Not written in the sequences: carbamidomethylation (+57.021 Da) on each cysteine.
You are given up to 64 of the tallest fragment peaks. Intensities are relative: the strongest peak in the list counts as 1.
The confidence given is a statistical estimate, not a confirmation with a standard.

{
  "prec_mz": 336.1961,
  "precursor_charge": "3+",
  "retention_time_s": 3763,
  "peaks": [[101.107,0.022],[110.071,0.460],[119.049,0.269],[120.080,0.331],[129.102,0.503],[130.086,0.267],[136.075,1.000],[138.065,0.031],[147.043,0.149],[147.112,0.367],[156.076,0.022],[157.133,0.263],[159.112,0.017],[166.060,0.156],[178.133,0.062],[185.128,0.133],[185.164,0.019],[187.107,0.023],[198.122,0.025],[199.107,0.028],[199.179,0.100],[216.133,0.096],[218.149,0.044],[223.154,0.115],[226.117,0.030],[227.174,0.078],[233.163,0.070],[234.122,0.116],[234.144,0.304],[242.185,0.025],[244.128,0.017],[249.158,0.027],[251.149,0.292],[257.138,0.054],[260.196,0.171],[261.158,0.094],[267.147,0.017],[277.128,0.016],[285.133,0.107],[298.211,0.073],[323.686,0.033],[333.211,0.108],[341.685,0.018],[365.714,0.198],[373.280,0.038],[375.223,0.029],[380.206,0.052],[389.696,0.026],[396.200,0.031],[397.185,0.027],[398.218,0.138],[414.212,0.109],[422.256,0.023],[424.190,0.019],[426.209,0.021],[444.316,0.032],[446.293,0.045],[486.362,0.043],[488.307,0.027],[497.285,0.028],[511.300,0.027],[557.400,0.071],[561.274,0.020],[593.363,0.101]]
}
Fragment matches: Imm-K 101.107, Imm-H 110.071, Imm-F 120.080, y1-H2O 129.102, y1-NH3 130.086, Imm-Y 136.075, y1 147.112, int(VS-CO) 159.112, int(VS) 187.107, y2-H2O 216.133, int(LH-CO) 223.154, int(FL-CO) 233.163, y2 234.144, a2 249.158, int(LH) 251.149, int(HF-CO) 257.138, int(FL) 261.158, int(HF) 285.133, y3 333.211, y6++ 365.714, b3-H2O 396.200, int(LHF) 398.218, b3 414.212, y7++ 422.256, y4 446.293, int(HFLV) 497.285, int(LHFL) 511.300, b4 561.274, y5 593.363
Peptide matches: {"YLHFLVSK": 0.99}
Molecular formula: C50H75N11O11 | Precursor mass error: +1.7 ppm | Share of listed intensity explained: 69% | Bonds covered: 7 of 7

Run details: Peptides were generated by digestion with trypsin. Instrument used: Q Exactive. Fragmentation used: HCD.